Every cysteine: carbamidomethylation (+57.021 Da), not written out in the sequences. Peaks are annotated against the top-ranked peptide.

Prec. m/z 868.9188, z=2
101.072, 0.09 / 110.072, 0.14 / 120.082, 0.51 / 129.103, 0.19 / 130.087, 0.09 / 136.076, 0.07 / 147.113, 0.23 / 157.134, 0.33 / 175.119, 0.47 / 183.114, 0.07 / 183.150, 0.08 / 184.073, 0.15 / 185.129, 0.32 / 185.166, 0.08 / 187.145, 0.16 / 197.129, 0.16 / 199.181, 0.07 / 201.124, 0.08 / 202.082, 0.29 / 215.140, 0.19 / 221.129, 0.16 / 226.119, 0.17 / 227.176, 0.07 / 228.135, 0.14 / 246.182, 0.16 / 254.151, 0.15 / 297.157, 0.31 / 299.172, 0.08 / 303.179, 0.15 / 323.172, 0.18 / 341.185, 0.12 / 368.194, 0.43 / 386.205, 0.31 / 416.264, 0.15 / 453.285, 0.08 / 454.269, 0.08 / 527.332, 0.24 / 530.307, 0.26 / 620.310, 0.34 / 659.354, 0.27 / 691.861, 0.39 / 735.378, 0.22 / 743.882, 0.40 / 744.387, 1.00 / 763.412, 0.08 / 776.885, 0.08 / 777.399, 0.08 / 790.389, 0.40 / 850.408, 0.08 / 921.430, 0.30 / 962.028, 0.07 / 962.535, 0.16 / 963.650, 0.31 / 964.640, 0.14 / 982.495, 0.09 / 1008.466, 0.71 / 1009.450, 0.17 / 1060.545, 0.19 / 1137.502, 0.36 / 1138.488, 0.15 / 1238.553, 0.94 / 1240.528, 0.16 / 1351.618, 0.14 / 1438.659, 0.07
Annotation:
Imm-Q 101.072
a2 157.134
y1 175.119
b2 185.129
b3 299.172
y2 303.179
b4-H2O 368.194
b4 386.205
y3 416.264
y4 530.307
y5 659.354
y6 790.389
y7 921.430
y8 1008.466
y9 1137.502
y10 1238.553
y11 1351.618
y12 1438.659
Likeliest peptide: ALNSLTESMMENLQR, fairly high, 90%
PTMs: none
Elemental formula: C70H121N21O26S2
Calculated mass: 1735.8233 Da
Mass error: -0.1 ppm
Cleavages seen: 13 of 14
Source protein: Cytochrome P450 7A1 (CYP7A1, P22680)
Residues: 137-151
Protein's organism: Homo sapiens
Precursor neutral mass: 1735.823 Da

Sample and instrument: Derived from Homo sapiens. Recorded for this sample: method: Q Exactive, LC-MS/MS. Spectra were acquired by HCD fragmentation.